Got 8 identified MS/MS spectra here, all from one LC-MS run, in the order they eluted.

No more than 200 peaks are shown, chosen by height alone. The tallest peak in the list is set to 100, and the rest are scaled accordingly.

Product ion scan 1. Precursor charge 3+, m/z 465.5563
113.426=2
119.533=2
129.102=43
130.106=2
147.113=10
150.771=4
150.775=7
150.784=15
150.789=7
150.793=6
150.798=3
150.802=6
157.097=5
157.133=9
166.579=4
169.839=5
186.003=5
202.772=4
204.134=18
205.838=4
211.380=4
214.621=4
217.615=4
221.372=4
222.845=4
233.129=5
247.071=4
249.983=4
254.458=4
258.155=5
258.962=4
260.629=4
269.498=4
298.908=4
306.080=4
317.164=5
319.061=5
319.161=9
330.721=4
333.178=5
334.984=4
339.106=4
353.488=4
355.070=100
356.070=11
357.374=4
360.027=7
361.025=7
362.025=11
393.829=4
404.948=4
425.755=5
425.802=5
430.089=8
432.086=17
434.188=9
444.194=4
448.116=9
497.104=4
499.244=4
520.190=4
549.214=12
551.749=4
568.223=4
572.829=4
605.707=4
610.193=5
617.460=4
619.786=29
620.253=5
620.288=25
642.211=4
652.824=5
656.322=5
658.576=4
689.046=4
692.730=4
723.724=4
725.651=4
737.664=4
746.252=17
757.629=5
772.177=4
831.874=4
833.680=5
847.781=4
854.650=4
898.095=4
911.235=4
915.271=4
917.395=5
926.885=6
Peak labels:
* 147.113 = y1
* 204.134 = y2
* 319.161 = y3
* 434.188 = y4
* 549.214 = y5
* 620.253 = y6
* 619.786 = y11^2+
* 157.097 = b2
* 129.102 = a2
* 130.106 = a2 M+1
* 620.288 = y11^2+ M+1
Interpretation: GVTRPYTADDDGK
Probability: 0.99
Alternatives: nothing close
Precursor mass error: -0.2 ppm
Matched intensity: 25%
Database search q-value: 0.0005
Species: Chlamydomonas reinhardtii

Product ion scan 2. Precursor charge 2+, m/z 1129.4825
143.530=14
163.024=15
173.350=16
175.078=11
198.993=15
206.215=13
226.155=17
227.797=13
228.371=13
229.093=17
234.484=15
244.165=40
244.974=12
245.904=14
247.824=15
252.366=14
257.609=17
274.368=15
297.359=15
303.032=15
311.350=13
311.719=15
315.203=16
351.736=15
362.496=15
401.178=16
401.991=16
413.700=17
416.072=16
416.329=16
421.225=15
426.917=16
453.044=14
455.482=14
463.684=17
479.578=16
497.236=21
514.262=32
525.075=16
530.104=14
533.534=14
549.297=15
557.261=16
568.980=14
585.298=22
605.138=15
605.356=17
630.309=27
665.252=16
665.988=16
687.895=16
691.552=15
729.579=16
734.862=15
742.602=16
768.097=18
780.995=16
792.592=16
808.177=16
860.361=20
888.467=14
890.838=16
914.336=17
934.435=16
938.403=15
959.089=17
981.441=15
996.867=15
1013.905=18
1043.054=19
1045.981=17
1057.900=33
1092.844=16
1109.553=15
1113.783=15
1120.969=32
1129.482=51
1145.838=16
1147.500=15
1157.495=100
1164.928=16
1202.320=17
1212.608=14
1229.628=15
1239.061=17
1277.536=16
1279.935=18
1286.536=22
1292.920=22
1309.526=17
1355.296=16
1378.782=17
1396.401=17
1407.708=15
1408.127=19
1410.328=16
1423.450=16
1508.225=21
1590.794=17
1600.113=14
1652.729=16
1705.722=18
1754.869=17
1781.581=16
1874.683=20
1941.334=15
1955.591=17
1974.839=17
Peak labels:
* 244.165 = y2
* 315.203 = y3
* 630.309 = y6
* 860.361 = y8
* 1157.495 = y11
* 1286.536 = y12
* 514.262 = b5
* 585.298 = b6
* 226.155 = y2-H2O
* 1013.905 = y19-NH3^2+
* 497.236 = b5-NH3
* 1120.969 = precursor-NH3^2+
* 1129.482 = precursor^2+
Interpretation: ITNNAAEEEEPAEDDGEEAPK
Probability: 0.90
Alternatives: nothing close
Precursor mass error: -0.1 ppm
Matched intensity: 22%
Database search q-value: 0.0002
Species: Chlamydomonas reinhardtii

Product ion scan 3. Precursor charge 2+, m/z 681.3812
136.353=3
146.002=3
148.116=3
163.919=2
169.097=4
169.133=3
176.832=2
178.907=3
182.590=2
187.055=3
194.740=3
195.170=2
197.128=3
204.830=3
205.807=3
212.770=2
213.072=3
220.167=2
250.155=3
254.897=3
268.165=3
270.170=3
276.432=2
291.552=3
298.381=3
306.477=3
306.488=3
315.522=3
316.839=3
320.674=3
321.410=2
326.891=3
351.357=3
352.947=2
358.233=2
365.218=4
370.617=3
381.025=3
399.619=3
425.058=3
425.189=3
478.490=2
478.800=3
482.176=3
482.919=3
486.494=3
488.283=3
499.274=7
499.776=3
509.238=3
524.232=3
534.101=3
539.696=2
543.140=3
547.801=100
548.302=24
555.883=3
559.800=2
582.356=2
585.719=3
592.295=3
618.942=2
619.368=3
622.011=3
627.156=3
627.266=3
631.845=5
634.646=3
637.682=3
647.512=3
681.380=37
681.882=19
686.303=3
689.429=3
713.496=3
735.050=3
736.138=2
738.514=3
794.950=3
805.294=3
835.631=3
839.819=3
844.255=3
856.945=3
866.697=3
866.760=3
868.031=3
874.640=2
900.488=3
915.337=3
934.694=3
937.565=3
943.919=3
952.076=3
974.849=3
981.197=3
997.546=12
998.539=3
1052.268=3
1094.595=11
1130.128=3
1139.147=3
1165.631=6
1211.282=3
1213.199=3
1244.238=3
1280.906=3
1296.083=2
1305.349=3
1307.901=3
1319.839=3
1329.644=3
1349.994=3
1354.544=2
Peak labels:
* 900.488 = y8
* 997.546 = y9
* 499.274 = y9^2+
* 1094.595 = y10
* 547.801 = y10^2+
* 1165.631 = y11
* 631.845 = y12^2+
* 197.128 = b2
* 268.165 = b3
* 365.218 = b4
* 250.155 = b3-H2O
* 169.133 = a2
* 681.380 = precursor^2+
* 499.776 = y9^2+ M+1
* 548.302 = y10^2+ M+1
* 681.882 = precursor^2+ M+1
Interpretation: VPAPPNTVNSPLR
Probability: 0.90
Alternatives: nothing close
Precursor mass error: +1.1 ppm
Matched intensity: 48%
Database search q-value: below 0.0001
Species: Chlamydomonas reinhardtii

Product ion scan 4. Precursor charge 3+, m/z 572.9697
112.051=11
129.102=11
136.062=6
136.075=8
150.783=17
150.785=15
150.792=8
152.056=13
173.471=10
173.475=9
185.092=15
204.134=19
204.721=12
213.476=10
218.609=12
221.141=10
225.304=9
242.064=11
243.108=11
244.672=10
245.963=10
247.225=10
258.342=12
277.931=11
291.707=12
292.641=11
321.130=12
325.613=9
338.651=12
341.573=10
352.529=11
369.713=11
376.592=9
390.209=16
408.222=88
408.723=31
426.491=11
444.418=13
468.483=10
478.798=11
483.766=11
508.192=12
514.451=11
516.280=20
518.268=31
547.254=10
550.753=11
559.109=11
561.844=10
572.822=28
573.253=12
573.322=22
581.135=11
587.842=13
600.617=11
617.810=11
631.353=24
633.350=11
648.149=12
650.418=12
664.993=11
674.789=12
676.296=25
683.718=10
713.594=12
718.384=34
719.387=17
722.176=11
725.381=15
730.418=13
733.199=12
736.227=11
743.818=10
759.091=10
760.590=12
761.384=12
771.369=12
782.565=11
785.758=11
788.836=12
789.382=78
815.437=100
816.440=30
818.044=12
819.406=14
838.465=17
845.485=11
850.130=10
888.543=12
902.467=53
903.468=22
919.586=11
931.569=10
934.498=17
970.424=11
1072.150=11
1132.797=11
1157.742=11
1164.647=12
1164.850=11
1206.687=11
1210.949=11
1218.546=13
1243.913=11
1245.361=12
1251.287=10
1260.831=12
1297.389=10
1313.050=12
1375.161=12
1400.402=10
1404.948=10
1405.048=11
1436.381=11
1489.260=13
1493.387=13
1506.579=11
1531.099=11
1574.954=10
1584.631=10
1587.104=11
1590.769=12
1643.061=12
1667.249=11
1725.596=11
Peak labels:
* 390.209 = y4
* 518.268 = y5
* 631.353 = y6
* 718.384 = y7
* 815.437 = y8
* 408.222 = y8^2+
* 676.296 = b6
* 338.651 = b6^2+
* 789.382 = b7
* 902.467 = b8
* 725.381 = b7-CH4SO
* 771.369 = b7-H2O
* 838.465 = b8-CH4SO
* 761.384 = a7
* 408.723 = y8^2+ M+1
* 719.387 = y7 M+1
* 816.440 = y8 M+1
* 903.468 = b8 M+1
Interpretation: KGEM[Oxidation]VDLIPSIQGASR
Probability: 0.90
Alternatives: nothing close
Precursor mass error: -0.2 ppm
Matched intensity: 33%
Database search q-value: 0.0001
Species: Chlamydomonas reinhardtii

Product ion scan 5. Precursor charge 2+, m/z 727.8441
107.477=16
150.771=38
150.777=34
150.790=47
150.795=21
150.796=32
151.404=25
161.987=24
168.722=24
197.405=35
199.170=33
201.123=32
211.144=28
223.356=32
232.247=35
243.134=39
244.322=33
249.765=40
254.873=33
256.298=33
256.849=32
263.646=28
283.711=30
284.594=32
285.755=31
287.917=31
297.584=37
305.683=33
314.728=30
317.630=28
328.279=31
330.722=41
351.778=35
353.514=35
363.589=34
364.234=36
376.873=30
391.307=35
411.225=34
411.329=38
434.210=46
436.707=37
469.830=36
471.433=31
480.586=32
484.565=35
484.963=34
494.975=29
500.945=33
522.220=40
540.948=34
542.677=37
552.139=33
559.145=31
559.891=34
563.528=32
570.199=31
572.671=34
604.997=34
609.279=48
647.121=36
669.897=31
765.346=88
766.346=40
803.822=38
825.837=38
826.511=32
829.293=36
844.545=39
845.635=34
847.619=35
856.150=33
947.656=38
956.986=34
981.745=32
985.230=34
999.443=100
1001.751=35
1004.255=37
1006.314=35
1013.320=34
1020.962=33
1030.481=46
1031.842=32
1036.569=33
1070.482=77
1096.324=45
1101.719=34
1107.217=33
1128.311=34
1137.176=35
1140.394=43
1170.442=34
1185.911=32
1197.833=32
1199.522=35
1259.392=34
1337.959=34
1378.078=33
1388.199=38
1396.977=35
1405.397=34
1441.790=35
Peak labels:
* 522.220 = y4
* 765.346 = y7
* 999.443 = y9
* 1070.482 = y10
* 1199.522 = y11
* 1030.481 = b11-H2O
* 766.346 = y7 M+1
Interpretation: AAIEASFGSVDEMK
Probability: 0.90
Alternatives: nothing close
Precursor mass error: -1.5 ppm
Matched intensity: 12%
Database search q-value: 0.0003
Species: Chlamydomonas reinhardtii

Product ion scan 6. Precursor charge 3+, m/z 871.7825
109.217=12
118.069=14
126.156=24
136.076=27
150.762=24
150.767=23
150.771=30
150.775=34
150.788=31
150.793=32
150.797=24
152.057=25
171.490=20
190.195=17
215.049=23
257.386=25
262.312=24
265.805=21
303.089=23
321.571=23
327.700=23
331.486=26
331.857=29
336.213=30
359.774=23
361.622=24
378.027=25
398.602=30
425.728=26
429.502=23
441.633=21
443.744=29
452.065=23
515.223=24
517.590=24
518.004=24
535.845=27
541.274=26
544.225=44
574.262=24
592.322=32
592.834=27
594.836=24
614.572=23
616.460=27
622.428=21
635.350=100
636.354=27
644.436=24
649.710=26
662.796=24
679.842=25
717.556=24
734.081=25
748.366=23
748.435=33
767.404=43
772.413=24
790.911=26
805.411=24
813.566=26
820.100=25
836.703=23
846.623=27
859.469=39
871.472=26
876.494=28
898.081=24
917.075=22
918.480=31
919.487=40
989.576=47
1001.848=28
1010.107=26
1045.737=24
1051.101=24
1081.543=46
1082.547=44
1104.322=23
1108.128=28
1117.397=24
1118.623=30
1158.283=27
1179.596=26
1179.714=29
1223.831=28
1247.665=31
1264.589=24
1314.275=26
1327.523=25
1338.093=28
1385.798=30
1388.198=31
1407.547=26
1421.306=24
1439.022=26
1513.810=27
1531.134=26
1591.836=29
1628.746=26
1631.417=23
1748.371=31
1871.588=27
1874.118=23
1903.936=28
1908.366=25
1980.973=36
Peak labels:
* 635.350 = y6
* 748.435 = y7
* 876.494 = y8
* 989.576 = y9
* 1118.623 = y10
* 1247.665 = y11
* 592.322 = b5
* 918.480 = b8
* 1081.543 = b9
* 541.274 = b9^2+
* 748.366 = b13^2+
* 859.469 = y8-NH3
* 772.413 = b7-H2O
* 136.076 = imm(Y)
* 636.354 = y6 M+1
* 1082.547 = b9 M+1
Interpretation: VVQHQPTQYPTSEEIQLGGINFK
Probability: 0.90
Alternatives: nothing close
Precursor mass error: +0.8 ppm
Matched intensity: 20%
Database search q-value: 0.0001
Species: Chlamydomonas reinhardtii

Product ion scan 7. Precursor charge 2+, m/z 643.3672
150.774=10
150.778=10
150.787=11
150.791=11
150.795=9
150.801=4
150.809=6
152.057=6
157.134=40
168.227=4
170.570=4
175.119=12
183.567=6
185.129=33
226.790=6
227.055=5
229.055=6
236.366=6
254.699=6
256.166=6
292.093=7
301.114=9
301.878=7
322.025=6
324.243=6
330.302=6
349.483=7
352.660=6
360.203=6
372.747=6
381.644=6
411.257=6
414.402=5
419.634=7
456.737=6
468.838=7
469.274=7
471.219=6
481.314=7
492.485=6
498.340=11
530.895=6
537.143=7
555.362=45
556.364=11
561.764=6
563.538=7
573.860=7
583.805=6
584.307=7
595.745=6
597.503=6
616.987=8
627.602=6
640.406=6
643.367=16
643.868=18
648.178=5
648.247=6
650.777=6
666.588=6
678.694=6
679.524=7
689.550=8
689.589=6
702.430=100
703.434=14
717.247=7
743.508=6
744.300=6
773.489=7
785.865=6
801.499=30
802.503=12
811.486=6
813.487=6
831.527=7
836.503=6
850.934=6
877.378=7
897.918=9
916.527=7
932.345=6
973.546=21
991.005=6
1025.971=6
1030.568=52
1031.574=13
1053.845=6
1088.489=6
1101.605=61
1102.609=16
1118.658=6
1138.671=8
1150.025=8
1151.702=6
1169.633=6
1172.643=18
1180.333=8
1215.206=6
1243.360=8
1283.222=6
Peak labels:
* 175.119 = y1
* 498.340 = y4
* 555.362 = y5
* 702.430 = y6
* 801.499 = y7
* 916.527 = y8
* 973.546 = y9
* 1030.568 = y10
* 1101.605 = y11
* 1172.643 = y12
* 185.129 = b2
* 256.166 = b3
* 584.307 = b7
* 481.314 = y4-NH3
* 157.134 = a2
* 643.367 = precursor^2+
* 301.114 = int. AGGD
* 556.364 = y5 M+1
* 643.868 = precursor^2+ M+1
* 703.434 = y6 M+1
* 802.503 = y7 M+1
* 1031.574 = y10 M+1
* 1102.609 = y11 M+1
Interpretation: LAAGGDVFGPLIR
Probability: 0.99
Alternatives: nothing close
Precursor mass error: +0.6 ppm
Matched intensity: 52%
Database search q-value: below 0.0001
Species: Chlamydomonas reinhardtii

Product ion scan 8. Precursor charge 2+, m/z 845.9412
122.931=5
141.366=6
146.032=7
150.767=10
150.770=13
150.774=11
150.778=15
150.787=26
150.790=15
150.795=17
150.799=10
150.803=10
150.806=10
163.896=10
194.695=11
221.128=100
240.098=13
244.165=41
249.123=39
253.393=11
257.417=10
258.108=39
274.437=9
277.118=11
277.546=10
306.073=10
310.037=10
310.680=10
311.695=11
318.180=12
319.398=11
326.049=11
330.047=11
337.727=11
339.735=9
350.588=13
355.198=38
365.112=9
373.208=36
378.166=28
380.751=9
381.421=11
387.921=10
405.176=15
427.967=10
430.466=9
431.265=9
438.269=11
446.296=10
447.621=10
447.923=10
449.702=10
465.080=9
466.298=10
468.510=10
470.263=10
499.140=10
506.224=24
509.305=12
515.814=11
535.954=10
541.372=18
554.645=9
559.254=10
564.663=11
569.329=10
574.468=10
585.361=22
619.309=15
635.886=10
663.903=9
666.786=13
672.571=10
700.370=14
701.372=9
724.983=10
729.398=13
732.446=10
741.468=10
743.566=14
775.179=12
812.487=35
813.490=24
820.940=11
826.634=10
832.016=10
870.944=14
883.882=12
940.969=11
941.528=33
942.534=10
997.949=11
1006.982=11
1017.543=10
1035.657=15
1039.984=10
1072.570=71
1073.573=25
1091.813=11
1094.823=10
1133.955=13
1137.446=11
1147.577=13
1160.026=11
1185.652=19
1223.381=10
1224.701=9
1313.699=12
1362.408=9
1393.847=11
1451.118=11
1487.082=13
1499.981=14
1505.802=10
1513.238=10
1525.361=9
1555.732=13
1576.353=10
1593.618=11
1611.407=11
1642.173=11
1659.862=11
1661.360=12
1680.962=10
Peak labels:
* 244.165 = y2
* 373.208 = y3
* 585.361 = y5
* 812.487 = y8
* 941.528 = y9
* 1072.570 = y10
* 1185.652 = y11
* 249.123 = b2
* 378.166 = b3
* 506.224 = b4
* 619.309 = b5
* 355.198 = y3-H2O
* 221.128 = a2
* 240.098 = int. EGA-H2O
* 258.108 = int. EGA
* 405.176 = int. FEQ
* 813.490 = y8 M+1
* 942.534 = y9 M+1
* 1073.573 = y10 M+1
Interpretation: TFEQIMEGAVLVEPK
Probability: 0.99
Alternatives: nothing close
Precursor mass error: +1.8 ppm
Matched intensity: 35%
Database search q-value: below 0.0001

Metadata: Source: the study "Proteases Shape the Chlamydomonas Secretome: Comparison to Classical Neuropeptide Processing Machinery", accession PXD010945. Source species: Chlamydomonas reinhardtii. Conditions of this sample: material: soluble secretome of mating gametes; extract: SDS-PAGE gel slice, tryptic digest. Cleavage enzyme: trypsin. Mass spectrometer: Orbitrap Fusion.